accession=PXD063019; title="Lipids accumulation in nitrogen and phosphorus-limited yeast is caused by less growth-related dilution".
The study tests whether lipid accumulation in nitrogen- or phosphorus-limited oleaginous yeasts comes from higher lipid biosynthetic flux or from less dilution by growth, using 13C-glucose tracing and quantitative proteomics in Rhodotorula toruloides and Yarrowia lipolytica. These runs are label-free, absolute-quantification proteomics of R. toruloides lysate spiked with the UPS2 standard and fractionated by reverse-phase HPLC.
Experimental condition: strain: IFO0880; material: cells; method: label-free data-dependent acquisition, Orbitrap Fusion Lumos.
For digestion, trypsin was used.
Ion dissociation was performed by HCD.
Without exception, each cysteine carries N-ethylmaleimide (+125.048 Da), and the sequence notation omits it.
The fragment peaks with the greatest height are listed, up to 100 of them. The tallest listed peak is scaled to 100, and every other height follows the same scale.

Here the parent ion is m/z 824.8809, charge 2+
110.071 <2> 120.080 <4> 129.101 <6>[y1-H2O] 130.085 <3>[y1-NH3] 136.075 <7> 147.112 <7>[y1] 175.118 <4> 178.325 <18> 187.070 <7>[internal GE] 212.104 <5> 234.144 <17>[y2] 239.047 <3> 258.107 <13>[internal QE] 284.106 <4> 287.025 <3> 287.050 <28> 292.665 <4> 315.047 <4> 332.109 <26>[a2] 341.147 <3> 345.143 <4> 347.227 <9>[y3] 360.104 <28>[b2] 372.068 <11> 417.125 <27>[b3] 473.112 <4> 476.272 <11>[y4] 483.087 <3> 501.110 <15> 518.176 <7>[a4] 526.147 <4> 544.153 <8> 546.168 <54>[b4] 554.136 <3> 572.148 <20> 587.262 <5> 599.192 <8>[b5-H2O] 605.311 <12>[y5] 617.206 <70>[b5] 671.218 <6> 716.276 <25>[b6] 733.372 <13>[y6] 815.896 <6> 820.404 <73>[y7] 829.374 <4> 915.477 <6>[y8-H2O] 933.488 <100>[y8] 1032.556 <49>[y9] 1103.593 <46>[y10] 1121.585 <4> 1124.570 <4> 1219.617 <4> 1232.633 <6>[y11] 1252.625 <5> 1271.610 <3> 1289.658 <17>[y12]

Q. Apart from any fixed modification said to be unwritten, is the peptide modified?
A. None.

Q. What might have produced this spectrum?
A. CMGEAVLSQEELSK - 0.99

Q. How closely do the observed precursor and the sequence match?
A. Error -0.7 ppm vs. calculated m/z 824.8815.

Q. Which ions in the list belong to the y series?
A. y1, y2, y3, y4, y5, y6, y7, y8, y9, y10, y11 and y12.

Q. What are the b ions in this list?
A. b2, b3, b4, b5 and b6.